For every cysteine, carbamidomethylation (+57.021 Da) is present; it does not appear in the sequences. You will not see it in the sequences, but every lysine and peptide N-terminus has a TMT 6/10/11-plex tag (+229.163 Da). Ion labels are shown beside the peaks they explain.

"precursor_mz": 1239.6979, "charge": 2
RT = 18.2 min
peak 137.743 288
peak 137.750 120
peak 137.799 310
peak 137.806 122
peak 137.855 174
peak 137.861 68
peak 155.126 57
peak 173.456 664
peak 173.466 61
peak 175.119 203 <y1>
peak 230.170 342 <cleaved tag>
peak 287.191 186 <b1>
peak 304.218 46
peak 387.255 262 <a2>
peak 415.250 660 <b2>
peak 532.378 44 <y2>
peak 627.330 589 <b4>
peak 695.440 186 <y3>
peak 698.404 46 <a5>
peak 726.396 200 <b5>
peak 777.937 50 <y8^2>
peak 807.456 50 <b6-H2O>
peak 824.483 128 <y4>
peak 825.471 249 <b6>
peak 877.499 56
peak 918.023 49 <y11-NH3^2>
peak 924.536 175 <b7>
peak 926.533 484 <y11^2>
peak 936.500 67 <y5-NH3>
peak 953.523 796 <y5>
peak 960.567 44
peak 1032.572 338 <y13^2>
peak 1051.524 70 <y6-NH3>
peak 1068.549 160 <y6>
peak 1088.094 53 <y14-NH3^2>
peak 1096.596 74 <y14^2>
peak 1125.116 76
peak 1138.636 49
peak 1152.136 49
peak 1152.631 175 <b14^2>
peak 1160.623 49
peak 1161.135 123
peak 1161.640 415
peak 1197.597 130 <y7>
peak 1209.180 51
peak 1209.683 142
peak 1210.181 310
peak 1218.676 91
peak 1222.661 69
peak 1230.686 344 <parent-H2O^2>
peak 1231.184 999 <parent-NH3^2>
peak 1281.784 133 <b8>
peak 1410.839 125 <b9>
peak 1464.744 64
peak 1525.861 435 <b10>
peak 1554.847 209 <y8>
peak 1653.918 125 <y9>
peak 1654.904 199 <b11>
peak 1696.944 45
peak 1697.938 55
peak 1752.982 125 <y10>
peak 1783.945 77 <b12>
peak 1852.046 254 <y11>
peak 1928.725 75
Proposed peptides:
- GQPDVVVKEDEEYKR (prob. 0.99)
Mods: only the fixed ones | Theoretical neutral mass: 2477.3734 Da | Precursor error: +3.1 ppm | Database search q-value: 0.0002 | Residues whose order the peaks leave open: P3-D4

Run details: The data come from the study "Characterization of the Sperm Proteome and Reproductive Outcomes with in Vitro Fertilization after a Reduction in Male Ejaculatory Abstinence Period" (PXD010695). The sample is from Homo sapiens. Conditions of this sample: material: sperm from semen; clinical group: normal. Cleaved with trypsin. Run on Orbitrap Fusion, fragmented with HCD.